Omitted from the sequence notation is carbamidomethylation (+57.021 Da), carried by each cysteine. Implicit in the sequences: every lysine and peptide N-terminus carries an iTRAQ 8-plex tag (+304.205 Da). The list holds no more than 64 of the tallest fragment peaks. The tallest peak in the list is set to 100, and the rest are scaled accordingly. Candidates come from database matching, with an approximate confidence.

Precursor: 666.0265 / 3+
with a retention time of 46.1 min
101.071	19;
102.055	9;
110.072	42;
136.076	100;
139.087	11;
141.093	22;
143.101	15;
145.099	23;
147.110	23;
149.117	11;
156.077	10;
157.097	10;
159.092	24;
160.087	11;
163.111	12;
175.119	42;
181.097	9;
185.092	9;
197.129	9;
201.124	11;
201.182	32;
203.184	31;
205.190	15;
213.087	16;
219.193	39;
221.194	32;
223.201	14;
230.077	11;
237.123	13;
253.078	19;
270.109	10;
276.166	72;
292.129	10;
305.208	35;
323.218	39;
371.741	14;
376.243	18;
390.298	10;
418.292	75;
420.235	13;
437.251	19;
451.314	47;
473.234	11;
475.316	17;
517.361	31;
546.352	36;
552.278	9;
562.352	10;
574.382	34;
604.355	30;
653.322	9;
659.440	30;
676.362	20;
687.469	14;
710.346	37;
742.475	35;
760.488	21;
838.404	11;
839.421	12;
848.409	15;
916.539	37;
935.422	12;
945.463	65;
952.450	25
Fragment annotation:
m/z 101.07: imm(Q)
m/z 136.08: imm(Y)
m/z 175.12: y1
m/z 270.11: internal PGD
m/z 276.17: y2
m/z 390.30: a1
m/z 418.29: b1
m/z 473.23: y9++
m/z 475.32: b2
m/z 546.35: b3
m/z 659.44: b4
m/z 676.36: y6
m/z 742.48: b5-H2O
m/z 760.49: b5
m/z 848.41: y8
m/z 945.46: y9
Candidates:
* LGALTYQPGDTLADTR - 0.99
Modifications: only the fixed ones
Chemical formula: C80[13C]7H142N23[15N]O29
Error: -0.2 ppm
From protein: VWFA domain-containing protein (C7M84_015310, A0A423SR26)
Location: 474-489
Organism: Penaeus vannamei
Measured neutral mass: 1995.058 Da
Cleavage: one end was not made by the enzyme

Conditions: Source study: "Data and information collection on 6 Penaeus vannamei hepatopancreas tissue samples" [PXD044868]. The sample analysed here came from Penaeus vannamei. Sample conditions: material: hepatopancreas; treatment: white spot syndrome virus infection; time: 12 h post infection. Digestion was done with trypsin. The measurements were made on Q Exactive HF.